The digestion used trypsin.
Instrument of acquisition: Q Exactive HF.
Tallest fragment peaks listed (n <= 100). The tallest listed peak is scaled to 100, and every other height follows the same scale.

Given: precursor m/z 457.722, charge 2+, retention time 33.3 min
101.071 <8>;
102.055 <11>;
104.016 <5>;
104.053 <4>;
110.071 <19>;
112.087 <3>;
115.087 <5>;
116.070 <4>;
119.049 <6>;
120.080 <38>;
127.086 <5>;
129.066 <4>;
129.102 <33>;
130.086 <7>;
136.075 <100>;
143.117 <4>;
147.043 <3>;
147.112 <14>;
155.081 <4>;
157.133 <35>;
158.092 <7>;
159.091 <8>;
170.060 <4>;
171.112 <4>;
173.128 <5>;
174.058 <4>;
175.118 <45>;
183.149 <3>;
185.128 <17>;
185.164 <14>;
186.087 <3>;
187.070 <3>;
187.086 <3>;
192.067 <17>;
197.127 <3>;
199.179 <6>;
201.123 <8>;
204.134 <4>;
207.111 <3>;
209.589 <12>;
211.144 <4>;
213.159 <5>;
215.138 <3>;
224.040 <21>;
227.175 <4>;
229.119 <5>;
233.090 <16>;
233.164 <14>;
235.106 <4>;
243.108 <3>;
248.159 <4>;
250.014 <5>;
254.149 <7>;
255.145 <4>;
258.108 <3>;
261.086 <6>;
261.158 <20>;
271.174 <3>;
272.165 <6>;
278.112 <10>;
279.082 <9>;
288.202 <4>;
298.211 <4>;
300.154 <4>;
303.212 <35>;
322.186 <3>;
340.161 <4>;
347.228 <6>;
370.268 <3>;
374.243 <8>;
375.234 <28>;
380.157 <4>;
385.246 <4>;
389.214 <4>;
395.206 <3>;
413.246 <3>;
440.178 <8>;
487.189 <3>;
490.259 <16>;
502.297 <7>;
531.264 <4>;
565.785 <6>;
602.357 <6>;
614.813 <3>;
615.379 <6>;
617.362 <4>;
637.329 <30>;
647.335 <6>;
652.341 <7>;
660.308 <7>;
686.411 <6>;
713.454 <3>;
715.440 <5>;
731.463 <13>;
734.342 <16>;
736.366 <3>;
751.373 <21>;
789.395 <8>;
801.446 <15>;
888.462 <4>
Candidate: YNFDSIR
Reliability: 0.99
Elemental formula: C41H59N11O13; Theoretical neutral mass: 913.4294 Da; Share of listed intensity explained: 34%; Bonds covered: 6 of 6; Precursor neutral mass: 913.429 Da; Residues whose order the peaks leave open: none
Identified fragments: 112.09 (imm R-NH3), 120.08 (imm F), 136.08 (imm Y), 158.09 (y1-NH3), 175.12 (y1), 261.09 (b2-NH3), 271.17 (y2-NH3), 278.11 (b2), 288.20 (y2), 375.23 (y3), 490.26 (y4), 637.33 (y5), 734.34 (y6-NH3), 751.37 (y6)